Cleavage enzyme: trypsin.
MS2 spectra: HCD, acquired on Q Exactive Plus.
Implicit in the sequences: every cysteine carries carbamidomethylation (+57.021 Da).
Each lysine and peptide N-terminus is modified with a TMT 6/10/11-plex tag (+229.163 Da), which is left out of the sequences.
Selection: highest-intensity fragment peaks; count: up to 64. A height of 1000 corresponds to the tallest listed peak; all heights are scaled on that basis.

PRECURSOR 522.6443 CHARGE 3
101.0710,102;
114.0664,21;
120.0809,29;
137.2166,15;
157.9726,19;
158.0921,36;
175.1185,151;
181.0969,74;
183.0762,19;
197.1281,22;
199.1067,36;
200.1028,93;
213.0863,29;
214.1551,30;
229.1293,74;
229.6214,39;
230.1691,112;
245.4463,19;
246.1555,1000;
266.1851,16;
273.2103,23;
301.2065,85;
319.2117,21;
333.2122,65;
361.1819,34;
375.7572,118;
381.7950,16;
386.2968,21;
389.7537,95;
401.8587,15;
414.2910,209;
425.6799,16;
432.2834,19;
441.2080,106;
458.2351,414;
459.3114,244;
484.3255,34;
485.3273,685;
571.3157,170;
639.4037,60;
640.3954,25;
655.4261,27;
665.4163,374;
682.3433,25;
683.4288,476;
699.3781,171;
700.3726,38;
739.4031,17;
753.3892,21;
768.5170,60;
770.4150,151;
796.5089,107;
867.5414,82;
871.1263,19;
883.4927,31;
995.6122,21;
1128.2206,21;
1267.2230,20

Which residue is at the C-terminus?
The residue is arginine (R).

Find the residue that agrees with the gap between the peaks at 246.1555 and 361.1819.
The difference is 115.0264, which corresponds to aspartate (D), residue mass 115.0269.

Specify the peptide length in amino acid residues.
It contains 13 residues.

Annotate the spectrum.
- 175.12: y1
- 246.16: y2
- 361.18: y3
- 181.10: y3++
- 458.24: y4
- 229.62: y4++
- 571.32: y5
- 699.38: y6
- 770.42: y7
- 883.49: y8
- 301.21: b1
- 414.29: b2
- 485.33: b3
- 683.43: b5
- 796.51: b6
- 867.54: b7
- 995.61: b8
- 158.09: y1-NH3
- 229.13: y2-NH3
- 441.21: y4-NH3
- 682.34: y6-NH3
- 753.39: y7-NH3
- 665.42: b5-H2O
- 273.21: a1
- 386.30: a2
- 768.52: a6
- 199.11: internal PT
- 200.10: internal AQ
- 213.09: internal PD
- 101.07: Imm-Q
- 230.17: cleaved tag

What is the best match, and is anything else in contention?
ALAPTLAQIPDAR
Probability correct: 0.99

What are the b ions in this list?
b1, b2, b3, b5, b6, b7 and b8.